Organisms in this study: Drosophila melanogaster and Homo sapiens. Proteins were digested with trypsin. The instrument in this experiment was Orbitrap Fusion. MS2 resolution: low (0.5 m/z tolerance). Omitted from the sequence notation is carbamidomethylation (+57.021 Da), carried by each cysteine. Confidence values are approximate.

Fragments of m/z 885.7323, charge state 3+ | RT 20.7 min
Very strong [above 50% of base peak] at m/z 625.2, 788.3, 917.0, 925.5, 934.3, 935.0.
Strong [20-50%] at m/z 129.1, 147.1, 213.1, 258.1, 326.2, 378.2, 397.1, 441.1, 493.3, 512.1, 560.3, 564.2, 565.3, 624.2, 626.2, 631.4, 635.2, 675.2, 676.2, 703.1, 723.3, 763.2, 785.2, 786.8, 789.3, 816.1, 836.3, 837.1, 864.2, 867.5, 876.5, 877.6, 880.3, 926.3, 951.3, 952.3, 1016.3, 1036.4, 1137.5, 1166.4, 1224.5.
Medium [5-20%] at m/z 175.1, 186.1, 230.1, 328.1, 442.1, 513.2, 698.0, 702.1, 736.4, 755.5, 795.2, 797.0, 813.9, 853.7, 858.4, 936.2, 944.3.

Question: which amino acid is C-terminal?
Lysine (K)

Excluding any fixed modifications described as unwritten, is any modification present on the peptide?
No, there is none to report.

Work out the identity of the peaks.
y20 2+: 934.3
b7: 788.3
b6: 625.2
y11: 951.3
y9: 763.2
y4: 378.2
b3: 326.2
y10: 864.2
y21 2+: 1016.3
b7 M+1: 789.3
y7: 635.2
y13: 1166.4
b4: 441.1
y6: 564.2
y5: 493.3
y11 M+1: 952.3
y1: 147.1
b6 M+1: 626.2
y17 2+: 755.5
b14-H2O 2+: 736.4

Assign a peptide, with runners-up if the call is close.
IDPDLAYPCTSGQANTSTGAAADGSSK
Reliability: secure
Other contenders: none

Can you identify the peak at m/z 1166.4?
m/z 1166.4 represents y13, namely the last 13 residues (NTSTGAAADGSSK), charge 1+.

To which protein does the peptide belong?
FI16743p1 (Dmel\CG8490, A1Z8X0, Drosophila melanogaster), residues 37 to 63.

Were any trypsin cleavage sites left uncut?
Missed sites: 0.

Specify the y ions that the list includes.
y1, y4, y5, y6, y7, y9, y10, y11, y13, y17, y20 and y21.